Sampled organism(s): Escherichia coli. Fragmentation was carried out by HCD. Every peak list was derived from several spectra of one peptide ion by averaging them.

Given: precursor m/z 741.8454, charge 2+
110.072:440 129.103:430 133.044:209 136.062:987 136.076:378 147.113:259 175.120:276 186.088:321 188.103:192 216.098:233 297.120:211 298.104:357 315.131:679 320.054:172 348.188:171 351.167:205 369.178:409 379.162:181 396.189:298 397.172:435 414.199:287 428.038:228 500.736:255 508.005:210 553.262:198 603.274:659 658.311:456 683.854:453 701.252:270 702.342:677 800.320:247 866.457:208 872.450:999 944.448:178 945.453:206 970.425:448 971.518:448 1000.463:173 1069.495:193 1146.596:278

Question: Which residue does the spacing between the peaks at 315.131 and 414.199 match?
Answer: Gap of 99.068 observed, consistent with residue mass 99.068 for valine (V).

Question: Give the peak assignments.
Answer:
y1 +K	147.113
y4 +GSG	348.188
y7 +GES[Phospho]	701.252
y8 +V	800.320
y10 +GI	970.425
y11 +V	1069.495
b2 +QG	186.088
b3 +E	315.131
b4 +V	414.199
y1-H2O	129.103
y7-H3PO4	603.274
y8-H3PO4	702.342
y10-H3PO4	872.450
y11-H3PO4	971.518
b3-H2O	297.120
b3-NH3	298.104
b4-H2O	396.189
b4-NH3	397.172
b6-NH3	553.262

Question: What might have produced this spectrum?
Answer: QGEVVGIVGES[Phospho]GSGK (confidence 95%)

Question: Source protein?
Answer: Dipeptide transport ATP-binding protein DppD (dppD, P0AAG0), residues 32 to 46.